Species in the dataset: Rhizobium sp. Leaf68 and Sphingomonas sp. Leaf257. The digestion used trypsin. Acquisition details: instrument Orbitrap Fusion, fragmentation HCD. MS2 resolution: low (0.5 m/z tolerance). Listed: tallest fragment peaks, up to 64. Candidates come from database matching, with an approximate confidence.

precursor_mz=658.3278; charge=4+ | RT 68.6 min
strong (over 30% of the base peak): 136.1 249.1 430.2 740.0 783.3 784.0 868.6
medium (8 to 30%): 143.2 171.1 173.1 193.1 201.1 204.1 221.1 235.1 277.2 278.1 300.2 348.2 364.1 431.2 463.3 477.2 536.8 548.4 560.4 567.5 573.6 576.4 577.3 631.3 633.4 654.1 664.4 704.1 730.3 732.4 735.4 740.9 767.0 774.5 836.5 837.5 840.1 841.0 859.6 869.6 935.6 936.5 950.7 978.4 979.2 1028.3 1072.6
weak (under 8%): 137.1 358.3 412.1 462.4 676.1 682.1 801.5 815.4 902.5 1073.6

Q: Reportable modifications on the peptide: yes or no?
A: No.

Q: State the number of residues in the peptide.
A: 25 residues in total.

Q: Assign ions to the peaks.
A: 136.1: Y immonium; 204.1: y2; 249.1: a2; 277.2: b2; 348.2: b3; 412.1: y4-18; 430.2: y4; 431.2: y4 M+1; 477.2: b4; 536.8: y10^2+; 576.4: b5; 664.4: y6; 732.4: b7; 735.4: y7; 740.0: y14^2+; 774.5: y15-18^2+; 783.3: y15^2+; 836.5: y8; 837.5: y8 M+1; 840.1: y16^2+ or y24^3+; 868.6: y17^2+; 935.6: y9; 936.5: y9 M+1; 978.4: y19^2+; 1028.3: y20^2+; 1072.6: y10; 1073.6: y10 M+1

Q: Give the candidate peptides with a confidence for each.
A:
1. IYAEVVGYGLSGDAYHVTAPHPEGK (confidence 99%)

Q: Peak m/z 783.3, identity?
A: m/z 783.3 represents y15^2+, namely the last 15 residues (SGDAYHVTAPHPEGK), charge 2+.

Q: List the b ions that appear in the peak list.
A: b2, b3, b4, b5 and b7.

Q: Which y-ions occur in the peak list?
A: y2, y4, y6, y7, y8, y9, y10, y14, y15, y17, y19 and y20.